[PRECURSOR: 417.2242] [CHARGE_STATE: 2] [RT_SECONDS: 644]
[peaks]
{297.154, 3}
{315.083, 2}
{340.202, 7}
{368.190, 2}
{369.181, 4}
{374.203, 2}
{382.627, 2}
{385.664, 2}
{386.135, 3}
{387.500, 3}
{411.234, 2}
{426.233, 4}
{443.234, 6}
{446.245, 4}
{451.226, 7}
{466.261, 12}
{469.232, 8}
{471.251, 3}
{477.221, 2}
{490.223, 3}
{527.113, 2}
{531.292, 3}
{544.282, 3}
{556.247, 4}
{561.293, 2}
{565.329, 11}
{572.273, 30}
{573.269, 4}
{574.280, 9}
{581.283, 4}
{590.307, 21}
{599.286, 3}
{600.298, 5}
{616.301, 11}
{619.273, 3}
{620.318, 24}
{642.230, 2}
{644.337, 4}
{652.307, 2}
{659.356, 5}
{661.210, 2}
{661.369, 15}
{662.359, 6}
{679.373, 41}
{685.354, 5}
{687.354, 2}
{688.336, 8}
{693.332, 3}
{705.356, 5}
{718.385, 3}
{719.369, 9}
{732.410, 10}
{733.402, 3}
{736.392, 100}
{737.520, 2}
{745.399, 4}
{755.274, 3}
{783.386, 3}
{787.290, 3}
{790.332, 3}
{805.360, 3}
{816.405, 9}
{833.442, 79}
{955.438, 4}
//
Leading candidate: PGNVTFAK
Conf.: 0.99
Mass error: -12.5 ppm
Matched intensity: 54%
Backbone bonds with an ion: 6 of 7
Protein's organism: Periconia digitata
Precursor neutral mass: 832.434 Da
Assigned peaks:
466.261	y4
565.329	y5
679.373	y6
736.392	y7
368.190	b4
469.232	b5
616.301	b6
661.369	y6-H2O
718.385	y7-H2O
719.369	y7-NH3
451.226	b5-H2O
599.286	b6-NH3
833.442	prec

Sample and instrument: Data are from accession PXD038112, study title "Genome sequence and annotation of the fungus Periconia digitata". Sample from Periconia digitata. Mycelium ground in liquid nitrogen, sequential Tris/NaCl/urea/guanidine extraction, reduction, alkylation, trypsin digestion, C18 cleanup; nanoUHPLC timsTOF Pro PASEF DDA, Aurora C18 column, 57 min gradient. Conditions of this sample: strain: Y3 (CNCM I-4278); material: mycelium. Digest: trypsin. Instrument used: timsTOF Pro.